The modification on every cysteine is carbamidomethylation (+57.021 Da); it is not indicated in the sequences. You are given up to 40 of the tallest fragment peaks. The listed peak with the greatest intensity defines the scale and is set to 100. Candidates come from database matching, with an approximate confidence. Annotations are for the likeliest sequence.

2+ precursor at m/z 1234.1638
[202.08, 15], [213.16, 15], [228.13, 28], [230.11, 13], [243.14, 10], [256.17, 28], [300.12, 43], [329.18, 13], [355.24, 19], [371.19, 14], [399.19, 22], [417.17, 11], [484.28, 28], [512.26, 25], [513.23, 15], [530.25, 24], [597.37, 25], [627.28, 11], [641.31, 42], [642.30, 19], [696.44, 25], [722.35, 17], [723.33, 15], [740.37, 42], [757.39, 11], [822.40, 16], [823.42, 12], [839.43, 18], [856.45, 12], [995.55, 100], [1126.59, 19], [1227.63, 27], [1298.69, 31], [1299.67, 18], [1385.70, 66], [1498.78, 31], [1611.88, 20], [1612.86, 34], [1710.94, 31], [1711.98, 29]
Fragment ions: y2 +TK[+8.0142] (256.17), y3 +V (355.24), y4 +E (484.28), y5 +L (597.37), y6 +V (696.44), y9 +PSD (995.55), y10 +M (1126.59), y11 +T (1227.63), y12 +A (1298.69), y13 +S (1385.70), y14 +L (1498.78), y15 +L (1611.88), y16 +V (1710.94), b2 +LN (228.13), b5 +SNT (530.25), b7 +QV (757.39), b8 +V (856.45), b5-NH3 (513.23), b7-NH3 (740.37), b8-NH3 (839.43), internal-NS (202.08), internal-VL (213.16), internal-TQ (230.11), internal-LE (243.14), internal-PSD (300.12), internal-TQV (329.18), internal-PSDV (399.19), internal-NSNT (417.17), internal-PSDVLE (641.31)
Top candidate: LNSNTQVVLLSATMPSDVLEVTK[+8.0142], high
Modifications: a heavy SILAC label on K23
Calculated mass: 2466.3131 Da
Source protein: Eukaryotic initiation factor 4A-I (EIF4A1, P60842)
Protein's organism: Homo sapiens
Precursor neutral mass: 2466.313 Da

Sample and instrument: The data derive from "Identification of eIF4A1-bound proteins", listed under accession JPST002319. The sample comes from Homo sapiens. The sample: strain: HEK293; material: cells; extract: streptavidin pulldown; silac mix: light naive cells vs heavy SBP-tagged eIF4A1-expressing cells. Proteins were cut into peptides with trypsin. MS instrument: Q Exactive.